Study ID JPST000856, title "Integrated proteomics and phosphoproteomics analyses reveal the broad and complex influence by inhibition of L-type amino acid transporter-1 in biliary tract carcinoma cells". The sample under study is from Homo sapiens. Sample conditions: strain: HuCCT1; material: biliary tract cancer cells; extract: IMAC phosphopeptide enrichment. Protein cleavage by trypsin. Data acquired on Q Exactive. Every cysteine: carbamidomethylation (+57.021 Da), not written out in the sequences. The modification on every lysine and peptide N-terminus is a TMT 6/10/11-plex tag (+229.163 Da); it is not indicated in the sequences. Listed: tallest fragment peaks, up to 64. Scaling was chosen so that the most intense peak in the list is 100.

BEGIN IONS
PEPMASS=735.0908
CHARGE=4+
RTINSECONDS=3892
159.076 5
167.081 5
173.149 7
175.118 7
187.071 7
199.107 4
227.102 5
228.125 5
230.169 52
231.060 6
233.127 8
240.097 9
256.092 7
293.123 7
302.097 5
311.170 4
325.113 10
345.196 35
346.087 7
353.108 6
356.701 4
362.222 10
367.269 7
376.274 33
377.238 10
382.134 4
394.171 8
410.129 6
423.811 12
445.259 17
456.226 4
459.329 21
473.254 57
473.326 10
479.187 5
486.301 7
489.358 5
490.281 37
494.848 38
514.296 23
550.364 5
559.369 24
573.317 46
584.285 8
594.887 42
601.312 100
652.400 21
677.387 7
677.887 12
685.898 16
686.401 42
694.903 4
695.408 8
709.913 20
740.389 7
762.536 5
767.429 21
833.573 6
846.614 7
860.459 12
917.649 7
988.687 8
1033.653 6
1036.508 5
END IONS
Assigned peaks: y1 376.274; y2^2 367.269; y3 846.614; y3^2 423.811; y4 917.649; y4^2 459.329; y5 988.687; y5^2 494.848; y6^2 559.369; y7^2 594.887; y8^2 652.400; y9^2 709.913; y10^2 767.429; y12^2 860.459; b1 345.196; b2 473.254; b3 601.312; y6-18^2 550.364; b2-17 456.226; b3-17 584.285; a2 445.259; a3 573.317; internal EG-28 159.076; internal EG 187.071; internal DD 231.060; internal GED 302.097; internal DDD 346.087; cleaved tag 230.169
Peptide candidates: {"DQQPS[+79.9663]GS[+79.9663]EGEDDDAEAALKK": 0.99}
Modifications: phosphorylation on S5 and phosphorylation on S7 | Theoretical neutral mass: 2936.3298 Da | Error: +1.5 ppm | Share of listed intensity explained: 65% | Cleavages seen: 14 of 19 | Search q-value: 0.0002 | Protein match: THUMP domain-containing protein 1 (THUMPD1, Q9NXG2) | Protein's organism: Homo sapiens | Stretches of unproven order: P4-E8, G9-E10